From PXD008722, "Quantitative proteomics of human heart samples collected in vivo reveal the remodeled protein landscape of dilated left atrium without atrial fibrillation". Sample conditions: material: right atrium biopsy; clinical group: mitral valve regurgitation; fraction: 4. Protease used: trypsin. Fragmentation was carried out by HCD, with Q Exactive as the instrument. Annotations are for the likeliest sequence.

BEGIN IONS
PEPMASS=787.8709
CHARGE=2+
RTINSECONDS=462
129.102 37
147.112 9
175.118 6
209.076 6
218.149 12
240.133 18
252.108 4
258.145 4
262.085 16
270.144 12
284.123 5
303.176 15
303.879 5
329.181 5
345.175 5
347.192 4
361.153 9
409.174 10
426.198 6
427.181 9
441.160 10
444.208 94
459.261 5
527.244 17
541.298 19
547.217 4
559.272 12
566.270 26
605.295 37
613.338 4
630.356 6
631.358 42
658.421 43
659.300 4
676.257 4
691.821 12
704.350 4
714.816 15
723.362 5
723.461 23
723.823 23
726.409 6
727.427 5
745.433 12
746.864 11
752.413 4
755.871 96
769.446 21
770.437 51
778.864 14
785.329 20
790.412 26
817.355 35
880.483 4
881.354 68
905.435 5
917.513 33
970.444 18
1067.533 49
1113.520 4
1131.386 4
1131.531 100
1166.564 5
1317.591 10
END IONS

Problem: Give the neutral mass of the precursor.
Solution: 1573.727 Da, the result of (m/z minus 1.00728) times 2.

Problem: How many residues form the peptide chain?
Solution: It contains 14 residues.

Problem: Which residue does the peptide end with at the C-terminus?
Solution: K, that is, lysine.

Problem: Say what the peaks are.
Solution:
147.112 → y1
409.174 → y3
605.295 → y5
790.412 → y7
905.435 → y8
1131.531 → y10
566.270 → y10^2+
1317.591 → y12
659.300 → y12^2+
723.823 → y13^2+
258.145 → b2
329.181 → b3
444.208 → b4
785.329 → b7
970.444 → b9
1166.564 → b11
714.816 → b13^2+
129.102 → y1-18
345.175 → y3-64
541.298 → y5-64
726.409 → y7-64
1067.533 → y10-64
1113.520 → y10-18
691.821 → y13-64^2+
240.133 → b2-18
426.198 → b4-18
427.181 → b4-17
755.871 → precursor-64^2+
778.864 → precursor-18^2+
284.123 → internal-ADP
527.244 → internal-PEDGK

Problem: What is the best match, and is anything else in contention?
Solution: KEADPEDGKPVM[Oxidation]DK
Certainty: very strong

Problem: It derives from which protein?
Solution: Calpastatin (CAST, P20810), residues 444 to 457.

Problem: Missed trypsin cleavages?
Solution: 1; cleavage was missed after K1.